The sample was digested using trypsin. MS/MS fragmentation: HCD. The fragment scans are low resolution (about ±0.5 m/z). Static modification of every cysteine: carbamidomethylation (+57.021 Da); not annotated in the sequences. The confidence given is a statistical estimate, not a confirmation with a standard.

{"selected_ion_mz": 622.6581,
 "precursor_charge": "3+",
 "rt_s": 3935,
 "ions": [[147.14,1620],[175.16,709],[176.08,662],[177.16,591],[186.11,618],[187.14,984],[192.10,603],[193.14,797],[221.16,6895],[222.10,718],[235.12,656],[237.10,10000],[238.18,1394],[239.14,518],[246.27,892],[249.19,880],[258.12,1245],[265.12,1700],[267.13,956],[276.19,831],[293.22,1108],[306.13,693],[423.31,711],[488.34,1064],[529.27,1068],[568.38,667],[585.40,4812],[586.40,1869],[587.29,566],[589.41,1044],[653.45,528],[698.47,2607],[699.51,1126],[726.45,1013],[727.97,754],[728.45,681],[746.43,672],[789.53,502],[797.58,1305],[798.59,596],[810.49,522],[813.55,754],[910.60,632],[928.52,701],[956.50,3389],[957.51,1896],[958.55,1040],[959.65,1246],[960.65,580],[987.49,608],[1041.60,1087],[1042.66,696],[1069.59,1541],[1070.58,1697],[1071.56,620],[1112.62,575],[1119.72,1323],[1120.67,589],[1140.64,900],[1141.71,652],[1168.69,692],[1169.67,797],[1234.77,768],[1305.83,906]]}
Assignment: ANLDAPDVNIEGPDAKVK (0.40); something unlisted (0.60)
Precursor neutral mass: 1864.952 Da
Fragment ions: y1 147.14, b2 186.11, y2 246.27, y11 2+ 585.40, b9 910.60, y9 956.50, y9 isotope 957.51, y10 1070.58, y10 isotope 1071.56, y11 1169.67